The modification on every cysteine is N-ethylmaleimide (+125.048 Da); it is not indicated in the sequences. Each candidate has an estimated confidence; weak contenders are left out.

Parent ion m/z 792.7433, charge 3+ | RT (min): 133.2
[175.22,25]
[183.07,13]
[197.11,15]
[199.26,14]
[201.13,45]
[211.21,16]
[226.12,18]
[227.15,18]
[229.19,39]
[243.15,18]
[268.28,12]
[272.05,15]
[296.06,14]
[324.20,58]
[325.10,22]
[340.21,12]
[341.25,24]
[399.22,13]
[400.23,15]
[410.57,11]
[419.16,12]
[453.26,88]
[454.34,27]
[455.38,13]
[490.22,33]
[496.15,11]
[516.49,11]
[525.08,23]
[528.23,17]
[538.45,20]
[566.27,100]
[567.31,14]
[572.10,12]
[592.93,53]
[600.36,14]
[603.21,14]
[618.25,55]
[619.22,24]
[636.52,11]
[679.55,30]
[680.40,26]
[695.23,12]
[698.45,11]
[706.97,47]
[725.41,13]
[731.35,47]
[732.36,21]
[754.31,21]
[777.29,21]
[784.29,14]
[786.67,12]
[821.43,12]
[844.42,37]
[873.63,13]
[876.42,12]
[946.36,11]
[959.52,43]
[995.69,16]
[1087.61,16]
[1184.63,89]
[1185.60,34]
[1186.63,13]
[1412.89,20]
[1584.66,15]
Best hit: (pyro)-QLVEIILTACPQDLIQAEDR
Confidence in the match: 99%
Runners-up: none close
Modifications: cyclisation to pyroglutamate on the N-terminus; Matched intensity: 60%; From protein: Nuclear pore complex protein Nup205 (NUP205, Q92621); Measured neutral mass: 2375.208 Da; Order taken from the database: Q1-V3, T8-A9, E18-D19
Peak identities: y1+ = 175.22, y3+ = 419.16, y4+ = 490.22, y5+ = 618.25, y6+ = 731.35, y7+ = 844.42, y8+ = 959.52, y9+ = 1087.61, y10+ = 1184.63, y10++ = 592.93, y11++ = 706.97, y13+ = 1584.66, b3+ = 324.20, b4+ = 453.26, b5+ = 566.27, b6+ = 679.55, b6++ = 340.21, y2-H2O+ = 272.05, y5-H2O+ = 600.36, b8-NH3+ = 876.42, b11-H2O++ = 636.52, a2+ = 197.11, b4+ isotope = 454.34, b5+ isotope = 567.31, y5+ isotope = 619.22, y6+ isotope = 732.36, y10+ isotope = 1185.60

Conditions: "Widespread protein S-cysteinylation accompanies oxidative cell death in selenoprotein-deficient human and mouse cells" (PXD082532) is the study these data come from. Species listed for the study: Homo sapiens and Mus musculus. Experimental condition: extract: in-gel tryptic digest. Digestion of the proteins employed trypsin. Peptides were fragmented with HCD and the spectra were recorded on Orbitrap Fusion Lumos. Expect fragment mass errors of up to 0.5 m/z.